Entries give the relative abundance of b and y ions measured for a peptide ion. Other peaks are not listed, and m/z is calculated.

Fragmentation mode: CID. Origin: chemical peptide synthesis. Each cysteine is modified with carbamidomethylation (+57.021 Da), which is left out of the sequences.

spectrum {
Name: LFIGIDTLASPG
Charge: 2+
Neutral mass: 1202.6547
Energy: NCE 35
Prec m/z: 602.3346
              m/z RelativeIntensity               ion
          173.092                 2               y2+
          260.124                55               y3+
          261.160                 8               b2+
          331.161                21               y4+
          374.244                 6               b3+
          431.265                 5               b4+
          444.245                 8               y5+
          544.349                66               b5+
          545.293                41               y6+
          659.376                10               b6+
          660.320                67               y7+
          760.424                 8               b7+
          773.404                 3               y8+
          830.425                10               y9+
          873.508                32               b8+
          943.509                 5              y10+
          944.545               100               b9+
         1031.577                14              b10+
         1090.578                 2              y11+
}

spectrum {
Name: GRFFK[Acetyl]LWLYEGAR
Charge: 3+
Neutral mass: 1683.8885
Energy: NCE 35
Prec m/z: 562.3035
              m/z RelativeIntensity               ion
          246.156                 1               y2+
          298.145                 5              y5++
          303.178                11               y3+
          339.690                 3              b5++
          354.687                 6              y6++
          396.232                10              b6++
          432.220                16               y4+
          447.727                12              y7++
          489.271                50              b7++
          504.269                 4              y8++
          508.267                 1               b4+
          545.813               100              b8++
          595.283                50               y5+
          627.345                14              b9++
          678.372                 4               b5+
          691.866                21             b10++
          708.367                20               y6+
          720.377                 4             b11++
          736.390                 1             y11++
          755.896                 4             b12++
          791.456                 7               b6+
          894.447                 5               y7+
          977.536                 5               b7+
         1007.531                 1               y8+
         1090.620                 2               b8+
}

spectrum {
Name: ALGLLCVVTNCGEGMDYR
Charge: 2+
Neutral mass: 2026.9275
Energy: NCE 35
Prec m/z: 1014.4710
              m/z RelativeIntensity               ion
          338.182                20               y2+
          355.234                 7               b4+
          453.209                16               y3+
          468.318                10               b5+
          551.208                 3              y9++
          584.250                 7               y4+
          601.732                 3             y10++
          628.349                 7               b6+
          641.271                41               y5+
          651.266                 2             y11++
          700.800                 2             y12++
          727.417                21               b7+
          770.314                12               y6+
          780.816                 8             y13++
          826.486                39               b8+
          827.335                48               y7+
          837.358                12             y14++
          893.900                 7             y15++
          922.410                17             y16++
          927.533                14               b9+
          978.952                15             y17++
          987.366                66               y8+
         1041.576                11              b10+
         1101.409                47               y9+
         1201.607                19              b11+
         1202.457               100              y10+
         1258.628                 6              b12+
         1301.525                54              y11+
         1387.671                27              b13+
         1400.593                24              y12+
         1444.692                 3              b14+
         1560.624                36              y13+
         1575.733                13              b15+
         1673.708                10              y14+
         1690.760                14              b16+
         1853.823                 9              b17+
}

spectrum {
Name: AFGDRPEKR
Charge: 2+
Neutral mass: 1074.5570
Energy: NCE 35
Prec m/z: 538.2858
              m/z RelativeIntensity               ion
          175.119                34               y1+
          219.113                 3               b2+
          303.214               100               y2+
          343.209                54              y5++
          391.161                 4               b4+
          429.233                 2              y7++
          432.257                 1               y3+
          502.767                 6              y8++
          529.309                56               y4+
          547.262                11               b5+
          644.315                 3               b6+
          773.358                89               b7+
          857.459                 2               y7+
          901.453                55               b8+
}

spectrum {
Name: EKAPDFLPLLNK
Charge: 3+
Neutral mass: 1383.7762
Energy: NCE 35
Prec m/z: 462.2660
              m/z RelativeIntensity               ion
          213.621                 1              b4++
          261.156                 1               y2+
          292.692                66              y5++
          349.234                 3              y6++
          374.240                 3               y3+
          401.211                54              b7++
          487.324                 3               y4+
          506.279                 1              b9++
          584.377               100               y5+
          688.330                 5               b6+
          697.461                 1               y6+
          801.414                10               b7+
}